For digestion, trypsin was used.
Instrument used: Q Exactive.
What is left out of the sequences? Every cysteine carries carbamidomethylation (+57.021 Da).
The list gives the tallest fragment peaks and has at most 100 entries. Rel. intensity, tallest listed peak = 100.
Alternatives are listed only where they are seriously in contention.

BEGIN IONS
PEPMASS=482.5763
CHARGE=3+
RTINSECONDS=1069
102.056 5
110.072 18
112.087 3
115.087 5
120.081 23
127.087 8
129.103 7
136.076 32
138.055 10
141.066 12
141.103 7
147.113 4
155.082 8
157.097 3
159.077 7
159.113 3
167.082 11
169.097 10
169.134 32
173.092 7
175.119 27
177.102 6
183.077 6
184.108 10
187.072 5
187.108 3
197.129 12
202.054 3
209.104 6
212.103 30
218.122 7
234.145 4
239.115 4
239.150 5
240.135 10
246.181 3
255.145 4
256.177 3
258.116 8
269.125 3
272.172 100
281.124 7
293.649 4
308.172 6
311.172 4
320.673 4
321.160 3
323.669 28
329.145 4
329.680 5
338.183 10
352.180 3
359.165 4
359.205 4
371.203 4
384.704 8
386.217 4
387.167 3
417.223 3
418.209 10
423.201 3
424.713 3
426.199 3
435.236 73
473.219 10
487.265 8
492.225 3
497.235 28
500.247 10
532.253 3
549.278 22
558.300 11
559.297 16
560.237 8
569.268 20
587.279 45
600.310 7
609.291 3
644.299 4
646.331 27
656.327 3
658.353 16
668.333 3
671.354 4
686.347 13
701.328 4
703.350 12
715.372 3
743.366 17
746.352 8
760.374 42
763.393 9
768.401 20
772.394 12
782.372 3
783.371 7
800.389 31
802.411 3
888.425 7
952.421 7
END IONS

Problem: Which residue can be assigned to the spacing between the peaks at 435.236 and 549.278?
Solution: Here the gap is 114.042, a match for asparagine (N) with its residue mass of 114.043.

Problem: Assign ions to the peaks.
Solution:
y1 +R	175.12
y2 +Y	338.18
y3 +P	435.24
y3(2+)	218.12
y4 +N	549.28
y5 +P	646.33
y5(2+)	323.67
y6 +G	703.35
y6(2+)	352.18
y7 +G	760.37
b2 +VR	256.18
b3 +D	371.20
b4 +E	500.25
b5 +S	587.28
b6 +V	686.35
b7 +G	743.37
b8 +G	800.39
y2-NH3	321.16
y3-H2O	417.22
y3-NH3	418.21
y4-NH3	532.25
b2-NH3	239.15
b3-H2O(2+)	177.10
b5-H2O	569.27
b6-H2O	668.33
b8-H2O	782.37
b8-NH3	783.37
a6	658.35
a7	715.37
a8	772.39
internal GP-CO	127.09
internal VG-CO	129.10
internal GP	155.08
internal VG	157.10
internal SV-CO	159.11
internal SV-H2O	169.10
internal PN-CO	184.11
internal SV	187.11
internal PN	212.10
internal GPN	269.13
internal VGGP	311.17
imm. E	102.06
imm. R-NH3	112.09
imm. Y	136.08

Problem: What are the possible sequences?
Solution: VRDESVGGPNPYR (confidence 99%)

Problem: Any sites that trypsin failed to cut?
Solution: Total missed: 1 (after R2).

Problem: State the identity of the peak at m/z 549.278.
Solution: The ion y4 gives the peak at m/z 549.278; it corresponds to the last 4 residues (NPYR), charge 1+.

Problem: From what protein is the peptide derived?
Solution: Glutathione-dependent peroxiredoxin (Pden_1377, A1B1T4), residues 22 to 34.